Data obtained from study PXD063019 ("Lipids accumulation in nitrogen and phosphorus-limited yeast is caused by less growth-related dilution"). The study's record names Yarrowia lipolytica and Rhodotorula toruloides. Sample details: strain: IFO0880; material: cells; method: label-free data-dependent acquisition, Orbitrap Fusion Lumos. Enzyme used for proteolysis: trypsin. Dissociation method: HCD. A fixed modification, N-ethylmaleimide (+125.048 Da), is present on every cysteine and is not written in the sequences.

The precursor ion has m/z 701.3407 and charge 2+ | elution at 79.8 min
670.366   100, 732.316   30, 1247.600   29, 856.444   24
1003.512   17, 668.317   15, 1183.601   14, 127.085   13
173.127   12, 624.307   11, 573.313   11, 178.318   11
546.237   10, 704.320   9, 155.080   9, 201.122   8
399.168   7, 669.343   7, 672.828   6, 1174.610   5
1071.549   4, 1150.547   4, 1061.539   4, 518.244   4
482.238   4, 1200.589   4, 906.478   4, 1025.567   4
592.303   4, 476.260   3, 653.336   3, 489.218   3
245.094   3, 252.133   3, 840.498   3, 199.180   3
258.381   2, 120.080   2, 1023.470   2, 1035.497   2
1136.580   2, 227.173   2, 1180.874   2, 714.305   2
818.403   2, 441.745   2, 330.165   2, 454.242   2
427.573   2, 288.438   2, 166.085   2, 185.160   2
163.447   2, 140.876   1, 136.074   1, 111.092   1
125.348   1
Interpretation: GPPM[Oxidation]FWPPPFGR
Probability: 99%
Mods: oxidation on M4
Formula: C69H92N16O14S
Precursor error: -2.2 ppm
Explained intensity: 79%
Backbone bonds with an ion: 9 of 11
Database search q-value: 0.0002
Measured neutral mass: 1400.667 Da
Marked peaks: y4 476.260 | y5 573.313 | y6 670.366 | y7 856.444 | y8 1003.512 | y9 1150.547 | y10 1247.600 | y10++ 624.307 | y11++ 672.828 | b2 155.080 | b3 252.133 | b4 399.168 | b5 546.237 | b6 732.316 | b9 1023.470 | y6-NH3 653.336 | y10-CH4SO 1183.601 | y10-CH4SO++ 592.303 | b5-CH4SO 482.238 | b6-CH4SO 668.317 | b6-H2O 714.305 | a2 127.085 | a5 518.244 | a6 704.320 | precursor-CH4SO++ 669.343 | internal PM[Oxidation] 245.094 | internal PPM[Oxidation]F 489.218 | imm F 120.080